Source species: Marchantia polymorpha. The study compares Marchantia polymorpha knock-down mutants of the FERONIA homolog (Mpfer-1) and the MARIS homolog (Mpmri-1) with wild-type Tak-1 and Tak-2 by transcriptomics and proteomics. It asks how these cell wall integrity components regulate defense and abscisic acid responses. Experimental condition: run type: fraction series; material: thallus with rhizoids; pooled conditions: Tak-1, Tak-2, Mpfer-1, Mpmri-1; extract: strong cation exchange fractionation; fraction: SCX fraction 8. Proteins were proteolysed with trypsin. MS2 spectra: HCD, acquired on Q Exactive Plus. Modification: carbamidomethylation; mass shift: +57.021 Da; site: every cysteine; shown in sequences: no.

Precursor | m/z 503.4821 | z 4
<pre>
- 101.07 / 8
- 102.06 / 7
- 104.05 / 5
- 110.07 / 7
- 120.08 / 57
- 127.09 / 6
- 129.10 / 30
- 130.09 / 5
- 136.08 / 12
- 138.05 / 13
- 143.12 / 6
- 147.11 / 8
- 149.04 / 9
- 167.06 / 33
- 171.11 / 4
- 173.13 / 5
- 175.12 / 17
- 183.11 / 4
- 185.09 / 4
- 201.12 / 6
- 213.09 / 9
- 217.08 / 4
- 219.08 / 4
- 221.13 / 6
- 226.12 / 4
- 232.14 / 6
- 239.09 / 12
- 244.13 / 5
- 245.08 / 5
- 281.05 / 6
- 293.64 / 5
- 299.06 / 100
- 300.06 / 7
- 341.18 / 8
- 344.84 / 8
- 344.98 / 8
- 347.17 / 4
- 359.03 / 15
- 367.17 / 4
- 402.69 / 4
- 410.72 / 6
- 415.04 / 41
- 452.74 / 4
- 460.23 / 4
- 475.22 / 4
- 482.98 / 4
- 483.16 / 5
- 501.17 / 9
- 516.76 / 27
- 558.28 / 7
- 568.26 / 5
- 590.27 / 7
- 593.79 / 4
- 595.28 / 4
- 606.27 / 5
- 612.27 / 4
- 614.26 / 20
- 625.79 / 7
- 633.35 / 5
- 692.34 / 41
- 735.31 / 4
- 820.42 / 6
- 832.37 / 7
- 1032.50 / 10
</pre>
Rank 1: EHSM[+15.9949]IFAM[+15.9949]PDKPGEFSR
Confidence: confident
Modifications: oxidation on M4 and oxidation on M8; Elemental formula: C87H131N23O28S2; Precursor mass error: +0.9 ppm; Protein match: Phytoene dehydrogenase (AXG93_2255s1080, A0A176W9U0)
Assigned peaks:
102.06	a1
104.05	M immonium
110.07	H immonium
120.08	F immonium
175.12	y1
341.18	internal PDK
344.84	y9+++
410.72	y7++
483.16	b4-H2O
501.17	b4
516.76	y9++
558.28	y10-CH4SO++
590.27	y10++
593.79	y11-CH4SO++
595.28	y5
614.26	b5
625.79	y11++
692.34	y6
820.42	y7
832.37	b7
1032.50	y9